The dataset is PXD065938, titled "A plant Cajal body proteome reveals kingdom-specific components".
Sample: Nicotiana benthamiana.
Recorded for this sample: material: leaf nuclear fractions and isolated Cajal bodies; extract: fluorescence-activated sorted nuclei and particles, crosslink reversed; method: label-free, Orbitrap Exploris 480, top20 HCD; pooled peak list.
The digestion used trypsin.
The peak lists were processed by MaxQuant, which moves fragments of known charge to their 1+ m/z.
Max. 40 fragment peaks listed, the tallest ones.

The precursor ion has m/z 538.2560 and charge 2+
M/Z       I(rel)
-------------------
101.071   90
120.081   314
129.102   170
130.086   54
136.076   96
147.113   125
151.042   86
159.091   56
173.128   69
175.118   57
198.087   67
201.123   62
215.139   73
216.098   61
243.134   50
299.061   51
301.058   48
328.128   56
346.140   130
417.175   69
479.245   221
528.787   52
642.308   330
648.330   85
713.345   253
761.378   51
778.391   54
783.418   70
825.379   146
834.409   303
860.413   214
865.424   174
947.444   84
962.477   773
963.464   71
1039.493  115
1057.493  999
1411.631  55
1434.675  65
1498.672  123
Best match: QSFAYSTGSK
Probability: 99%
Elemental formula: C47H70N12O17; Calculated mass: 1074.4982 Da
Peak assignments:
mz,ion
101.07,a1
120.08,immonium F
129.10,y1-H2O
130.09,y1-NH3
136.08,immonium Y
147.11,y1
198.09,b2-H2O
216.10,b2
346.14,b3-NH3
417.18,b4-NH3
479.25,y5
642.31,y6
713.35,y7
860.41,y8
947.44,y9